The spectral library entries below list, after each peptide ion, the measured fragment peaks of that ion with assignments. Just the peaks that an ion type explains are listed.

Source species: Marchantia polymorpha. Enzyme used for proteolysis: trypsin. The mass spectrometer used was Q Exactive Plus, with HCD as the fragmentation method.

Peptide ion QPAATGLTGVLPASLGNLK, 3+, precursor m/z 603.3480
129.102 75 [y1-18],
130.086 23 [y1-17],
141.102 90 [int. PA-28],
147.112 49 [y1],
159.076 21 [int. TG],
169.096 95 [int. PA],
183.150 18 [int. LP-28],
201.122 15 [int. SL],
209.091 31 [b2-17],
211.144 18 [int. LP],
215.138 16 [int. LT],
228.134 15 [int. NL],
238.117 20 [int. PAS-18],
256.129 39 [int. PAS],
258.145 19 [int. TGV],
260.195 25 [y2],
285.154 15 [int. LGN],
329.181 16 [int. GLTG],
351.167 37 [b4-17],
369.213 22 [int. LPAS],
374.240 30 [y3],
391.230 35 [y8-18^2],
400.236 462 [y8^2],
414.232 24 [y4-17],
426.235 20 [int. PASLG],
431.260 88 [y4],
452.213 45 [b5-17],
456.779 57 [y9^2],
469.244 19 [b5],
508.246 25 [b6-18],
509.237 31 [b6-17],
511.288 39 [int. PAATGL],
526.260 20 [b6],
540.276 41 [int. PASLGN],
544.344 53 [y5],
613.367 16 [y6-18],
621.334 19 [b7-18],
622.317 63 [b7-17],
631.375 197 [y6],
639.349 52 [b7],
702.412 159 [y7],
722.376 22 [b8-18],
723.371 24 [b8-17],
779.400 150 [b9-18],
797.413 221 [b9],
799.464 999 [y8],
868.488 19 [a10],
878.468 158 [b10-18],
896.480 160 [b10],
912.548 91 [y9],
991.549 35 [b11-18],
1009.559 28 [b11]
Estimated probability: 99%

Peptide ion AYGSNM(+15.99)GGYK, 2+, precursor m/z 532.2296
129.102 77 [y1-18],
130.086 35 [y1-17],
136.076 837 [imm Y],
145.061 17 [int. GS],
147.113 67 [y1],
193.097 22 [int. YG-28],
207.113 999 [a2],
221.091 37 [int. YG],
235.107 187 [b2],
292.129 37 [b3],
310.176 25 [y2],
367.197 25 [y3],
386.668 13 [y7^2],
406.175 43 [y8-18^2],
415.181 16 [y8^2],
424.219 70 [y4],
487.705 34 [y9-18^2],
496.711 73 [y9^2],
571.252 34 [y5],
621.298 28 [y6-64],
668.277 16 [y6-17],
685.295 71 [y6],
708.330 62 [y7-64],
765.352 468 [y8-64],
772.327 82 [y7],
811.338 59 [y8-18],
829.350 668 [y8],
992.411 16 [y9]
Estimated probability: 99%